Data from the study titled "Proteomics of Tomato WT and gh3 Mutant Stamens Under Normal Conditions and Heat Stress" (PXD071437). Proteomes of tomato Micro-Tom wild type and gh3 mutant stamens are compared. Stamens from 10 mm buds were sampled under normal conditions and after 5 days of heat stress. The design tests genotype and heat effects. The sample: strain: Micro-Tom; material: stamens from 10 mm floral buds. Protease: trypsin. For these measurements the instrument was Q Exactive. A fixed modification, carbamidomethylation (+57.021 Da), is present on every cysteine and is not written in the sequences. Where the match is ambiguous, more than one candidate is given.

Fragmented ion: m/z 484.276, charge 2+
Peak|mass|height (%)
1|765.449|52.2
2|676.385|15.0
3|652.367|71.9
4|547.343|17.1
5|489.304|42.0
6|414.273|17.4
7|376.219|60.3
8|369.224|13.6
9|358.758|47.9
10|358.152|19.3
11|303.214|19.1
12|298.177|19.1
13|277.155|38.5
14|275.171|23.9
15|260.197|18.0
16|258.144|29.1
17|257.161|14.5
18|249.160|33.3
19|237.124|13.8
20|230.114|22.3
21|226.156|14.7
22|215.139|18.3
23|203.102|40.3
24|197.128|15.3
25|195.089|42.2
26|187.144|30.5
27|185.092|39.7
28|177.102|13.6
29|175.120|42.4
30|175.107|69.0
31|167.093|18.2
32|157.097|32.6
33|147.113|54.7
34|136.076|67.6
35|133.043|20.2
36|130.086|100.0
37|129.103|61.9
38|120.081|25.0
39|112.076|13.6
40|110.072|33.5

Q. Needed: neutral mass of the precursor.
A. 966.537 Da, i.e. (m/z − 1.00728) × 2.

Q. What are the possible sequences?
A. TTLYLTQK [almost certain]

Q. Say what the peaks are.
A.
147.113,y1
275.171,y2
376.219,y3
489.304,y4
652.367,y5
765.449,y6
203.102,b2
129.103,y1-H2O
130.086,y1-NH3
257.161,y2-H2O
258.144,y2-NH3
185.092,b2-H2O
298.177,b3-H2O
175.107,a2
187.144,int TL-CO
197.128,int TL-H2O
215.139,int TL
230.114,int TQ
249.160,int LY-CO
277.155,int LY
136.076,imm Y

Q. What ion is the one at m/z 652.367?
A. m/z 652.367 corresponds to y5, i.e. the last 5 residues (YLTQK), charge 1+.

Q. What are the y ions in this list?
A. y1, y2, y3, y4, y5 and y6.